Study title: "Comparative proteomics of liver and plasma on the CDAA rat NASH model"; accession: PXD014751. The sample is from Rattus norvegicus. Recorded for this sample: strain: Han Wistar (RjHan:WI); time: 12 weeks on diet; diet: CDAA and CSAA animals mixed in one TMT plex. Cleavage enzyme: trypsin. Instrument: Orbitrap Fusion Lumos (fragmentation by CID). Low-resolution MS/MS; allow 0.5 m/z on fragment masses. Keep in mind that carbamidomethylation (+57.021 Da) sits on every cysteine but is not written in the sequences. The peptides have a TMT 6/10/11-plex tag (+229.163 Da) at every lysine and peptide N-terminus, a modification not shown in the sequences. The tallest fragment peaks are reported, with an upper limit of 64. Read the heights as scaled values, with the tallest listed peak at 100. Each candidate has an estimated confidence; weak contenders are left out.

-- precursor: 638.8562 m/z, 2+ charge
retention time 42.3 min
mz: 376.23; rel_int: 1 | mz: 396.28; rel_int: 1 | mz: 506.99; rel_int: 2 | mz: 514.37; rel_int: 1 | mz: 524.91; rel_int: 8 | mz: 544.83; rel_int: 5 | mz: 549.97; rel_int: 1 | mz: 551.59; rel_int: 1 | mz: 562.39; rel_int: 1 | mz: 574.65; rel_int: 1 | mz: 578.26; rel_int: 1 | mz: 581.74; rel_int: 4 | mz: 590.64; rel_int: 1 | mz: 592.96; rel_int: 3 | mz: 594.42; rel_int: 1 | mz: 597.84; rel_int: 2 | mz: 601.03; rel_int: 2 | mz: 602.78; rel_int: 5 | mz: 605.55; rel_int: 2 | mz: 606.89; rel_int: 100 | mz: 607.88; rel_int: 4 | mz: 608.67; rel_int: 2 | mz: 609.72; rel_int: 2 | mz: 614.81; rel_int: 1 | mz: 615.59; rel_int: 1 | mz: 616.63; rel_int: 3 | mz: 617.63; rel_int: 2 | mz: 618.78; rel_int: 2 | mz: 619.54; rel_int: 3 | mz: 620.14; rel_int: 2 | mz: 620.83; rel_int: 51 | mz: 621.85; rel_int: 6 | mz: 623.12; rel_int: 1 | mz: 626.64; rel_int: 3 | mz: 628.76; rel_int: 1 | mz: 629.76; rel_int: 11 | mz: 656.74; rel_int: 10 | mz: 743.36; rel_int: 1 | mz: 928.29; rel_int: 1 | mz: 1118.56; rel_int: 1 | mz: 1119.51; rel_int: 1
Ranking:
1. GHM(+15.99)SATAK - very low, 25%
Peak labels: 619.54: y4; 629.76: p-H2O^2